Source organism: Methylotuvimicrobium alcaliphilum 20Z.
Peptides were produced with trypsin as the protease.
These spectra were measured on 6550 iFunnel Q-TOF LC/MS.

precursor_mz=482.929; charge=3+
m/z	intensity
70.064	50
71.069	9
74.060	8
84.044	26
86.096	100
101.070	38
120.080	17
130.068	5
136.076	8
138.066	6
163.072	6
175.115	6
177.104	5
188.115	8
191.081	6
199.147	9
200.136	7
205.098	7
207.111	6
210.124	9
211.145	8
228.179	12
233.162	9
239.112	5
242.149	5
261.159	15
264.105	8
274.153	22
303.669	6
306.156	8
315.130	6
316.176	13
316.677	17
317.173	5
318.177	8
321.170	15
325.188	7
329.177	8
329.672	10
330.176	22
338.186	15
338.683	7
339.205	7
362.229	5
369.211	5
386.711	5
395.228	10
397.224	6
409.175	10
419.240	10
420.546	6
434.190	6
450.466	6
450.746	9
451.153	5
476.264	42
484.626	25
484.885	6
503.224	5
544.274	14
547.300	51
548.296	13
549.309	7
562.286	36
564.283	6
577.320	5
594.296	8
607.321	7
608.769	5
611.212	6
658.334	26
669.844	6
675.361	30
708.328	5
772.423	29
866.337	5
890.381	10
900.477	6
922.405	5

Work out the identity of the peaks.
306.156: y2, 419.240: y3, 210.124: y3++, 476.264: y4, 547.300: y5, 274.153: y5++, 675.361: y6, 338.186: y6++, 562.286: b5, 772.423: b7, 900.477: b8, 658.334: y6-NH3, 329.672: y6-NH3++, 544.274: b5-H2O, 211.145: internal PL, 242.149: internal LQ, 70.064: P immonium, 74.060: T immonium, 84.044: Q-NH3 immonium, 86.096: L/I immonium, 101.070: Q immonium, 136.076: Y immonium

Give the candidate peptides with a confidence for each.
YPVTTPLQAGLMR
Confidence: almost certain

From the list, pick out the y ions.
y2, y3, y4, y5 and y6.